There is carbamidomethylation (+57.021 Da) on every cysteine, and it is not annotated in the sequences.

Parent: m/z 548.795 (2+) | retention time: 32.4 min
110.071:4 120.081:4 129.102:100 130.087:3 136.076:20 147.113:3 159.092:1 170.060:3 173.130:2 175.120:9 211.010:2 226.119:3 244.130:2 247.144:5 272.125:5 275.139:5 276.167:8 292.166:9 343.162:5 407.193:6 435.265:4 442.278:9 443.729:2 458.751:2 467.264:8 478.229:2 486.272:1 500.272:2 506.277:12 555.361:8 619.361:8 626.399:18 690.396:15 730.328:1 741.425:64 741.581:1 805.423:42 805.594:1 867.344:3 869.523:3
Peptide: YKDAIAM[Oxidation]LR
Conf.: firm
Modified residues: oxidation on M7 | Chemical formula: C48H81N13O14S | Calculated mass: 1095.5747 Da | Cleavages seen: 6 of 8 | Observed mass: 1095.575 Da | Order not shown by the fragments: A6-L8
Marked peaks: 136.076 (imm. Y), 175.120 (y1), 275.139 (b2-NH3), 292.166 (b2), 407.193 (b3), 435.265 (y8-CH4SO^2), 442.278 (y4-CH4SO), 458.751 (y8-NH3^2), 467.264 (y8^2), 478.229 (b4), 506.277 (y4), 555.361 (y5-CH4SO), 619.361 (y5), 626.399 (y6-CH4SO), 690.396 (y6), 741.425 (y7-CH4SO), 805.423 (y7), 869.523 (y8-CH4SO)

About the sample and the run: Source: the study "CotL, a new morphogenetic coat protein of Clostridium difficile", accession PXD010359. In terms of species, the sample is from Clostridioides difficile 630. Peptides were produced with trypsin as the protease. The mass spectrometer used was Q Exactive HF, with HCD as the fragmentation method.